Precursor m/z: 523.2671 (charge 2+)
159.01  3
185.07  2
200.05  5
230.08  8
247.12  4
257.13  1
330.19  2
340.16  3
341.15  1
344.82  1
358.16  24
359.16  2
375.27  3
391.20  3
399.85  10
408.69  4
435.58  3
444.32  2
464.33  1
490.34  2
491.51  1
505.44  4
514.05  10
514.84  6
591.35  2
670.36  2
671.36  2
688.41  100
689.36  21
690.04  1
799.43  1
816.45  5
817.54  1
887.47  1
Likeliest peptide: TGAQPTDTVR, 0.99
Modifications: none | Monoisotopic mass: 1044.5200 Da | Precursor mass error: -0.3 ppm | Cleavages seen: 5 of 9 | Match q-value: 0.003
Matched peaks:
b(2): 159.01
b(3): 230.08
b(4)-18: 340.16
b(4): 358.16
b(4)+i: 359.16
y(3): 375.27
y(7)-18(2+): 399.85
y(7)(2+): 408.69
y(8)(2+): 444.32
y(4): 490.34
prec-18(2+): 514.05
y(6): 688.41
y(6)+i: 689.36
y(7): 816.45
y(7)+i: 817.54

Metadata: Protease used: trypsin. MS instrument: LTQ Orbitrap Velos | fragmentation: CID. Expect fragment mass errors of up to 0.5 m/z.